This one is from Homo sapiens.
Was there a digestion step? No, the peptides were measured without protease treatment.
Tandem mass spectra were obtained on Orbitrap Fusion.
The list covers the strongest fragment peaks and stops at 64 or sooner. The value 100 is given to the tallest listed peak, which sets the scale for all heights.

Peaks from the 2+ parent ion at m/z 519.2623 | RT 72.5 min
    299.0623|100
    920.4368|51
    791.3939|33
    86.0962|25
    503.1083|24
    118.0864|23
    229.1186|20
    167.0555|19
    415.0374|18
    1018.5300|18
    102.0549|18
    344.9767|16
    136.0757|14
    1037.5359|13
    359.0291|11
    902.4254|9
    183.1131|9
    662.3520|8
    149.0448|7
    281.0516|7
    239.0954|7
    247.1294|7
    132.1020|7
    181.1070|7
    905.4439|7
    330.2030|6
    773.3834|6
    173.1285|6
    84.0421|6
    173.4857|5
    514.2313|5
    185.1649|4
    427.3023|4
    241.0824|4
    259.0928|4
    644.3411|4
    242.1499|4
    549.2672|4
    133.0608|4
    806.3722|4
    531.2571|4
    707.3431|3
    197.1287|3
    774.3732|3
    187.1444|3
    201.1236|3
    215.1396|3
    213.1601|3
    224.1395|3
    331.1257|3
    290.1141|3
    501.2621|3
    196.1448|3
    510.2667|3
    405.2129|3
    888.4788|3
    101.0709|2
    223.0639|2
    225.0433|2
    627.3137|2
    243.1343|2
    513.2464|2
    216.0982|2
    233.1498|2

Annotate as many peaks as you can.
[(86.0962, "imm. L/I"), (101.0709, "a1"), (102.0549, "imm. E"), (118.0864, "y1"), (136.0757, "imm. Y"), (224.1395, "b2-H2O"), (229.1186, "y2-H2O"), (242.1499, "b2"), (247.1294, "y2"), (405.2129, "b3"), (531.2571, "b5-H2O"), (549.2672, "b5"), (644.3411, "b6-H2O"), (662.3520, "b6"), (773.3834, "b7-H2O"), (774.3732, "b7-NH3"), (791.3939, "b7"), (902.4254, "b8-H2O"), (920.4368, "b8")]

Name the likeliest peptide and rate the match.
QLYGSLEEV 0.99

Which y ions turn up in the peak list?
y1 and y2.

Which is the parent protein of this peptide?
Zinc finger protein 574 (ZNF574, Q6ZN55), residues 23 to 31.

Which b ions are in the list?
b2, b3, b5, b6, b7 and b8.

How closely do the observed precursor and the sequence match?
The error is +2.3 ppm relative to the theoretical m/z of 519.2611.